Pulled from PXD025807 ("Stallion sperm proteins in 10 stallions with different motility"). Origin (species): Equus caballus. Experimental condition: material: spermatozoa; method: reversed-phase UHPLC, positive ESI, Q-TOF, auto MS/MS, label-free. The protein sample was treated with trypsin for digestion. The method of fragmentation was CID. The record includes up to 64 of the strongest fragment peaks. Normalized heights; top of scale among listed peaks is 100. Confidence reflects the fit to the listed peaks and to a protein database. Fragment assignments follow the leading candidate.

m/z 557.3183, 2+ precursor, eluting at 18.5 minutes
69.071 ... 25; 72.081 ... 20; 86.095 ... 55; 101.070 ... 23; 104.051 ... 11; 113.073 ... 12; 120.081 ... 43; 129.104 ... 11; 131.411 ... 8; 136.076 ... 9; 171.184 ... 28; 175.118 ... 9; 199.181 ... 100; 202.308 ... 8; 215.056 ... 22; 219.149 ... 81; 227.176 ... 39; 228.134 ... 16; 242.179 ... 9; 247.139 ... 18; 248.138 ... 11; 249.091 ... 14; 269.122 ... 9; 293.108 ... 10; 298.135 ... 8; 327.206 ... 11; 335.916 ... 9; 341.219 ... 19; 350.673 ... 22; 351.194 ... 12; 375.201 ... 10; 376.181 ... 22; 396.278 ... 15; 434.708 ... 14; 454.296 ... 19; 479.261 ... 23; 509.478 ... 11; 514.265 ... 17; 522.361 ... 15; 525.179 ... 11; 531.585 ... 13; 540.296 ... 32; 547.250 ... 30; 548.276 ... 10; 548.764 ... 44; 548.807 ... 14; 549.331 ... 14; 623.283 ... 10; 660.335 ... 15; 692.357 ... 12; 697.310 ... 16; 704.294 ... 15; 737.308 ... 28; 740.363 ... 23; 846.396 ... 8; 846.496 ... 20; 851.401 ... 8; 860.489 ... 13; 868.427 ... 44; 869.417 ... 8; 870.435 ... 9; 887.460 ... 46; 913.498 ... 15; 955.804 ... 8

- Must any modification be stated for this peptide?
  No reportable modification.

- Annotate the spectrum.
  175.118: y1 +R | 547.250: y4 +NEE | 660.335: y5 +I | 887.460: y7 +NL | 227.176: b2 +II | 341.219: b3 +N | 454.296: b4 +L | 870.435: y7-NH3 | 199.181: a2 | 548.807: precursor-NH3++ | 86.095: imm. L/I

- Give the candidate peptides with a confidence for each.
  * IINLINEER, 98%

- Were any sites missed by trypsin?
  There are none.